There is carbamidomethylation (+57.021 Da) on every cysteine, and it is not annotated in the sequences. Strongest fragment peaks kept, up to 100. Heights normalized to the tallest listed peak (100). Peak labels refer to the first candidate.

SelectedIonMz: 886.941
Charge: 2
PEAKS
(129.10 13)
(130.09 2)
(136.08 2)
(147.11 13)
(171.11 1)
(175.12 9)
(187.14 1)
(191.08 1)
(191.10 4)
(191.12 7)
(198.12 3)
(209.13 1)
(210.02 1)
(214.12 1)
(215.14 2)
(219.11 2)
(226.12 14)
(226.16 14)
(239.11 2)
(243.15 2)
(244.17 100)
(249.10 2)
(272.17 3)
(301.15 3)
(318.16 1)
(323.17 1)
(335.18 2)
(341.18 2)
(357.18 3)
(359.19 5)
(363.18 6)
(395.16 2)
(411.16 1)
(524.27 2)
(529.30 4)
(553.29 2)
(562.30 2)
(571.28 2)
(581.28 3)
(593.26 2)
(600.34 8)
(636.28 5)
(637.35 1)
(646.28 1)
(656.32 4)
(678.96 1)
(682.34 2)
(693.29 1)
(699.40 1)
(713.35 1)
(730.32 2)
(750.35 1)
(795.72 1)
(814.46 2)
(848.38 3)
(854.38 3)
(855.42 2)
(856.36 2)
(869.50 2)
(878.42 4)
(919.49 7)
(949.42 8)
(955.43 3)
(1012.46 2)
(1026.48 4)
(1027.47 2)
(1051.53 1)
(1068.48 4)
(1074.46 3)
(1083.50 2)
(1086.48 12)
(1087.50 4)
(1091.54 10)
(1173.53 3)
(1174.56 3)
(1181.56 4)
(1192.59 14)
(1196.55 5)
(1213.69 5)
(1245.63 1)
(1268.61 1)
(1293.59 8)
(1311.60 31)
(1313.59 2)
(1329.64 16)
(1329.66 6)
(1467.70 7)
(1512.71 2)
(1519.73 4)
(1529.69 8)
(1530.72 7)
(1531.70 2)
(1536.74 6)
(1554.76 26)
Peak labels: 147.11 is y1; 244.17 is y2; 359.19 is y3; 529.30 is y5; 600.34 is y6; 699.40 is y7; 919.49 is y9; 1091.54 is y11; 1192.59 is y12; 1329.64 is y13; 1554.76 is y15; 219.11 is b2; 581.28 is b5; 682.34 is b6; 854.38 is b8; 1074.46 is b10; 1173.53 is b11; 1529.69 is b15; 129.10 is y1-H2O; 130.09 is y1-NH3; 226.16 is y2-H2O; 341.18 is y3-H2O; 656.32 is y13-H2O++; 1536.74 is y15-H2O; 191.12 is a2; 878.42 is p-NH3++; 171.11 is internal VA; 198.12 is internal PQ-CO; 226.12 is internal PQ; 239.11 is internal HT; 357.18 is internal AGLD; 363.18 is internal PQH; 411.16 is internal HTGD; 636.28 is internal PQHTGD; 136.08 is imm(Y)
Hits:
* AFPQHTGDGYVAGLDPK (confidence 90%)
Calculated monoisotopic mass: 1771.8529 Da | Matched intensity: 62% | Source protein: Uncharacterized protein (SRIMR7_21590, A0ABY3Z8G9) | Residues: 58-74 | Order not shown by the fragments: A1-F2, P3-Q4, G7-D8, G9-Y10, G13-L14

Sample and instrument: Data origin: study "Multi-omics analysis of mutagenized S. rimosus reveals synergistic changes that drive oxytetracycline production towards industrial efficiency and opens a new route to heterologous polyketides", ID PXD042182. Derived from Streptomyces rimosus subsp. rimosus. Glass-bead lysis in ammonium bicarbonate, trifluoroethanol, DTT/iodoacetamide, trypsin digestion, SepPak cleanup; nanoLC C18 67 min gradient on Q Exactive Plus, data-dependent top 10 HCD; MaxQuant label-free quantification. Sample conditions: material: cells. The digesting enzyme was trypsin. Note that fragments of known charge are reported as if singly charged.